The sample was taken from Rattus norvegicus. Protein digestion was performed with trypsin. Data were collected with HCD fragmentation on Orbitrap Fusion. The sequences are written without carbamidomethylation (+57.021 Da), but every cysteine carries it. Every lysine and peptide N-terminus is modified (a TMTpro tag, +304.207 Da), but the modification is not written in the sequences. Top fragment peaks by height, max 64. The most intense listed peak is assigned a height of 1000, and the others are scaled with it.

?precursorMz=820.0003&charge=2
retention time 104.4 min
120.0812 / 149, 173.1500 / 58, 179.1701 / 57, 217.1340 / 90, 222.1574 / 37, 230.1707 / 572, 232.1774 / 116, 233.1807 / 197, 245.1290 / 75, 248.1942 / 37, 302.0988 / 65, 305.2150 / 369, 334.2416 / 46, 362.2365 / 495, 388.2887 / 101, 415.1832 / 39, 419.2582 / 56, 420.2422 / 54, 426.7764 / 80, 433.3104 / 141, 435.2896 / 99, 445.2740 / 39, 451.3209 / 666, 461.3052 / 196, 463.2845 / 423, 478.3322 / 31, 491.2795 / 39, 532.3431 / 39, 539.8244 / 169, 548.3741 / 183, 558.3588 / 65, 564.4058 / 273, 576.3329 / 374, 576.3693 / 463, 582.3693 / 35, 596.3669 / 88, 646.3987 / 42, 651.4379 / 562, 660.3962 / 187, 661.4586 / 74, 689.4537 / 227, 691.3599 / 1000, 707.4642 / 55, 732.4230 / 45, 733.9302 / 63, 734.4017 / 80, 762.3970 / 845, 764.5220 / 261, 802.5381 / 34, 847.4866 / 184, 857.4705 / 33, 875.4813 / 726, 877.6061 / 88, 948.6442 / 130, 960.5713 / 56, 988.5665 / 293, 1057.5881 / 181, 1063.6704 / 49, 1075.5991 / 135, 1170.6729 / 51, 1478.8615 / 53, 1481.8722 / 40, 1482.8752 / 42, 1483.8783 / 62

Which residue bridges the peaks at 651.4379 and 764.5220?
gap=113.0841; residue=leucine or isoleucine (L/I); residue mass=113.0841

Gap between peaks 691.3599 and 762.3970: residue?
The separation is 71.0371, consistent with alanine (A) at residue mass 71.0371.

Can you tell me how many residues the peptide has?
Residue count: 10.

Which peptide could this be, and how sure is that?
{"GVDDALLSLK": "confident"}

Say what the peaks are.
* 302.0988 = internal DDA
* 305.2150 = tag ion
* 334.2416 = a1
* 362.2365 = b1
* 415.1832 = internal DDAL
* 433.3104 = a2
* 451.3209 = y1
* 461.3052 = b2
* 532.3431 = y7^2+
* 564.4058 = y2
* 576.3329 = b3
* 651.4379 = y3
* 691.3599 = b4
* 734.4017 = a5
* 762.3970 = b5
* 764.5220 = y4
* 847.4866 = a6
* 857.4705 = b6-18
* 875.4813 = b6
* 877.6061 = y5
* 948.6442 = y6
* 960.5713 = a7
* 988.5665 = b7
* 1057.5881 = b8-18
* 1063.6704 = y7
* 1075.5991 = b8
* 1170.6729 = b9-18

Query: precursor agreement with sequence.
Since the calculated m/z is 819.9997, the error works out to +0.7 ppm.